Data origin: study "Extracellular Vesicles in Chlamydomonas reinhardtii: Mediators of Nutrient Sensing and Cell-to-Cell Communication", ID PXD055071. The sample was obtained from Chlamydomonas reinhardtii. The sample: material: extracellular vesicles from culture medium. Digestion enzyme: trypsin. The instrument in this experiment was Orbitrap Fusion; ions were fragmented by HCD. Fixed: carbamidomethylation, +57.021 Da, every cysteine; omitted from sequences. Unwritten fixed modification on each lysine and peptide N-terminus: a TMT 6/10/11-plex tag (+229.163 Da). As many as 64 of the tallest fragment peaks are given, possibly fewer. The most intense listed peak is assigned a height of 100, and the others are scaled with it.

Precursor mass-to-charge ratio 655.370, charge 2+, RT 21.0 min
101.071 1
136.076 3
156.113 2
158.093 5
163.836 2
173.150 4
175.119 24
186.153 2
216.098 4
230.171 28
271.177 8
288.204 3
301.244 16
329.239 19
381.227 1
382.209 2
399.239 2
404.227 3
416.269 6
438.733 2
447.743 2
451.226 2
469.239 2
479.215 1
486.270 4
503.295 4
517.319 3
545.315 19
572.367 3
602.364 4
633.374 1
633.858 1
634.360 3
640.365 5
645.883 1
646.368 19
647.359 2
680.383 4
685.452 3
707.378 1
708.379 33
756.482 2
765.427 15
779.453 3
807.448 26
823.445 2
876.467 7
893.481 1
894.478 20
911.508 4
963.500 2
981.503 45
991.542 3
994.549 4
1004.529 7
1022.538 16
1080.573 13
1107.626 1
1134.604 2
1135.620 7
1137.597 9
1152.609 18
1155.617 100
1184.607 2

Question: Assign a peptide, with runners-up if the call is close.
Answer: VSEYVSQLR
Estimated probability: 0.99

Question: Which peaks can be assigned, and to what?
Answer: 101.07 [immonium Q], 136.08 [immonium Y], 158.09 [y1-NH3], 175.12 [y1], 216.10 [int(SQ)], 230.17 [cleaved tag], 271.18 [y2-NH3], 288.20 [y2], 301.24 [a1], 329.24 [b1], 399.24 [y3-NH3], 416.27 [b2], 438.73 [y7-H2O++], 447.74 [y7++], 479.22 [int(SEYV)], 486.27 [y4-NH3], 503.30 [y4], 517.32 [a3], 545.32 [b3], 602.36 [y5], 646.37 [precursor-H2O++], 680.38 [a4], 708.38 [b4], 765.43 [y6], 779.45 [a5], 807.45 [b5], 876.47 [b6-H2O], 894.48 [b6], 963.50 [y8-H2O], 981.50 [y8], 994.55 [a7], 1004.53 [b7-H2O], 1022.54 [b7], 1107.63 [a8], 1135.62 [b8]

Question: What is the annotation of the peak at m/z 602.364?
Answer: You are looking at y5 at m/z 602.364, which corresponds to the last 5 residues (VSQLR), charge 1+.

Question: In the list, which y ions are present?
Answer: y1, y2, y4, y5, y6, y7 and y8.

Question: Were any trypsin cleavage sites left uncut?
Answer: No site was missed.